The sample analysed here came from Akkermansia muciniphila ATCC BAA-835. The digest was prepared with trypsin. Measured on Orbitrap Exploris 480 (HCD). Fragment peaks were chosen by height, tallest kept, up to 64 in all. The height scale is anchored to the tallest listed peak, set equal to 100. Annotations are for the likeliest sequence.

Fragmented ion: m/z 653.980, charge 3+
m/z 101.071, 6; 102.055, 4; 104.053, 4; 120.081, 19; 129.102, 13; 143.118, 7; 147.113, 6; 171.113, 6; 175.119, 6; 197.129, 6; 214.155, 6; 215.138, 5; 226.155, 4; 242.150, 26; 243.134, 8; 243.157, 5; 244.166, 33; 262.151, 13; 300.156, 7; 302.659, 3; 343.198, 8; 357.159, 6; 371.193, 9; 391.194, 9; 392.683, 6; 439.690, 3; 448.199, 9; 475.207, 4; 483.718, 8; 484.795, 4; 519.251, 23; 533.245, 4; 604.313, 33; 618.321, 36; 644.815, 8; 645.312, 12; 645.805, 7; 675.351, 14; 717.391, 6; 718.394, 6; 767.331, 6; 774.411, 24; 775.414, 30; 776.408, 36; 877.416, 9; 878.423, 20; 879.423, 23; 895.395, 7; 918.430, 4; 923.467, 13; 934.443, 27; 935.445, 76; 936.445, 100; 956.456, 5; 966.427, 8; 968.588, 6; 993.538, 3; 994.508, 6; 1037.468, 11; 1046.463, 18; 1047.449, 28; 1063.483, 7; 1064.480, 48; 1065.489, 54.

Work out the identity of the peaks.
147.113	y1
604.313	y5
302.659	y5^2
675.351	y6
923.467	y8
994.508	y9
171.113	b2
767.331	b7
895.395	b8
448.199	b8^2
966.427	b9
483.718	b9^2
1037.468	b10
129.102	y1-H2O
645.805	y12-H2O^2
533.245	b5-H2O
439.690	b8-NH3^2
475.207	b9-NH3^2
143.118	a2
357.159	internal-PMQ
101.071	imm Q
102.055	imm E
104.053	imm M
120.081	imm F

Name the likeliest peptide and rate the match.
LGHNETDQAAFTAPMQTK - almost certain
Probably co-isolated: AGLEGCGVVQESR/2 at m/z 652.82, with y1 175.119, b3 242.150, y2 262.151, b4 371.193, y3 391.194, y4 519.251, y5 618.321, y6 717.391, y7 774.411, y8 877.416, y9 934.443, y10 1063.483